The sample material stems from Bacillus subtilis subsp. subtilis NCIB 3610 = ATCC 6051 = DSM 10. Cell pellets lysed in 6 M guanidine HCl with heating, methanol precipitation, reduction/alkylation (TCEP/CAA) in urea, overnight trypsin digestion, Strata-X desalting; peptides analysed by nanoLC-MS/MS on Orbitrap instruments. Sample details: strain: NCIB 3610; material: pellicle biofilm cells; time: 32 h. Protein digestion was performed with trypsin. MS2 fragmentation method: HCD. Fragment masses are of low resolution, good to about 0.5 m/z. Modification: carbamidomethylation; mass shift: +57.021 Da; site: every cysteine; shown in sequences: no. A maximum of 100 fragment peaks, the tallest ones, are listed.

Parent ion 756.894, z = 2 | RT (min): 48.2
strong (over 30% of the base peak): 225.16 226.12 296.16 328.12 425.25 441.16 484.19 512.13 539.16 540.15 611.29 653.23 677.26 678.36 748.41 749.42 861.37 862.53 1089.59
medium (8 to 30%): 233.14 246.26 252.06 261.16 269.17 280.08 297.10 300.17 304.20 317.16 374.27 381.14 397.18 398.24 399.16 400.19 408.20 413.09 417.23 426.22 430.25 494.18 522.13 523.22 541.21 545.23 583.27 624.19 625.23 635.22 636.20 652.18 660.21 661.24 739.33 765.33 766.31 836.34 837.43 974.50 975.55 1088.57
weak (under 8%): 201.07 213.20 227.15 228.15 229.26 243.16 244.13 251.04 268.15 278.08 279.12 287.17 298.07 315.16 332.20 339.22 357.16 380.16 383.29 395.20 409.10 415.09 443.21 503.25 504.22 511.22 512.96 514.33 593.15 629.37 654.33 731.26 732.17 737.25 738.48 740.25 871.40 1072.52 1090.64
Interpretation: QNAE(-h2o)NLLAPYLER, likely, 75%
Observed mass: 1511.773 Da
Annotated peaks: b2+ = 243.16, b3-H2O+ = 296.16, y2+ = 304.20, a4+ = 397.18, y3-H2O+ = 399.16, y3+ = 417.23, b4+ = 425.25, a5+ = 511.22, b5-NH3+ = 522.13, b5+ = 539.16, b6-NH3+ = 635.22, b6+ = 652.18, y5+ = 677.26, y6-NH3+ = 731.26, b7+ = 765.33, b8+ = 836.34, y7+ = 861.37, y8+ = 974.50, y9+ = 1088.57